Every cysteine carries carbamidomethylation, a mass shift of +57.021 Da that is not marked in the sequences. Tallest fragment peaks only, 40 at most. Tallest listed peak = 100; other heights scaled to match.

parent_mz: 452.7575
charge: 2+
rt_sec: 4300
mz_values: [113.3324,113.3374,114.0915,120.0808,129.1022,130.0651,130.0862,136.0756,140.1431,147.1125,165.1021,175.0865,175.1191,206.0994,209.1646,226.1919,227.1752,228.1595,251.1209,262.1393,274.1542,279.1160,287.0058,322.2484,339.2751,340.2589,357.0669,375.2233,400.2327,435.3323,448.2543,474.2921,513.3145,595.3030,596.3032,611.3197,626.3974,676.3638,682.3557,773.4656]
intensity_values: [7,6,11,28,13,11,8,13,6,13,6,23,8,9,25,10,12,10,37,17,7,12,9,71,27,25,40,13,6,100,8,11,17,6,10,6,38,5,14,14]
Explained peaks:
y1	175.1191
y3	400.2327
y4	513.3145
y5	626.3974
y6	773.4656
b2	279.1160
a2	251.1209
immonium F	120.0808
ID: MFLLQPR (0.99)
Precursor mass error: +0.4 ppm
Intensity explained: 22%
Taxon: Phaffia rhodozyma
Neutral mass: 903.500 Da

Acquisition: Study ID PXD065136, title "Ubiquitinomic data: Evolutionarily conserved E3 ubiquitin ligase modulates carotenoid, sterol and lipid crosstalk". In terms of species, the sample is from Phaffia rhodozyma. Sample conditions: strain: CBS 6938; material: cells; time: 12 h culture; extract: K-ε-GG ubiquitin remnant peptide enrichment. Proteins were cut into peptides with trypsin. Measured on Q Exactive HF-X (HCD).